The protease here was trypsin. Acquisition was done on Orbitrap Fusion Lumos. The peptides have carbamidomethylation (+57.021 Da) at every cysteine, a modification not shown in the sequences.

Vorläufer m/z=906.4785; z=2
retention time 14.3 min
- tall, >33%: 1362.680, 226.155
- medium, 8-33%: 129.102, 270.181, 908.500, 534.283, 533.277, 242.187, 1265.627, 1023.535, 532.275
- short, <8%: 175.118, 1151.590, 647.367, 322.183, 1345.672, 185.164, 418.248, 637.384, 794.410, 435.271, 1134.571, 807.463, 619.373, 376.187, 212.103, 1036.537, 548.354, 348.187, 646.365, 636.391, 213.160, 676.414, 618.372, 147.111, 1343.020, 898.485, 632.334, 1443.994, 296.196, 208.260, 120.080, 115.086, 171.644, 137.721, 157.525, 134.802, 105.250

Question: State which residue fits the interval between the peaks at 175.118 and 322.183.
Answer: The gap amounts to 147.065; the matching residue is phenylalanine (F) at residue mass 147.068.

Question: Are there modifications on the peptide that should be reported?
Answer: Yes, cyclisation to pyroglutamate on the N-terminus.

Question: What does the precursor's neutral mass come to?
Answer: 1810.942 Da = 2 × (m/z − 1.00728).

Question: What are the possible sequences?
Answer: [-17.0265]-QLPKPNQDTMQILFR [firm, 99%]

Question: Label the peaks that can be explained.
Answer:
120.08: imm. F
175.12: y1
212.10: internal PN
226.16: internal PK
322.18: y2
418.25: y3-NH3
435.27: y3
548.35: y4
676.41: y5
794.41: y13^2+
807.46: y6
908.50: y7
1023.54: y8
1134.57: y9-NH3
1151.59: y9
1265.63: y10
1345.67: y11-NH3
1362.68: y11

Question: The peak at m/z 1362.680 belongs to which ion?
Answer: The ion y11 accounts for m/z 1362.680: the last 11 residues (PNQDTMQILFR), charge 1+.

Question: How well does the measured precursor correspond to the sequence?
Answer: That is an error of +1.4 ppm, since the calculated m/z is 906.4773.

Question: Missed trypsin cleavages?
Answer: No, none.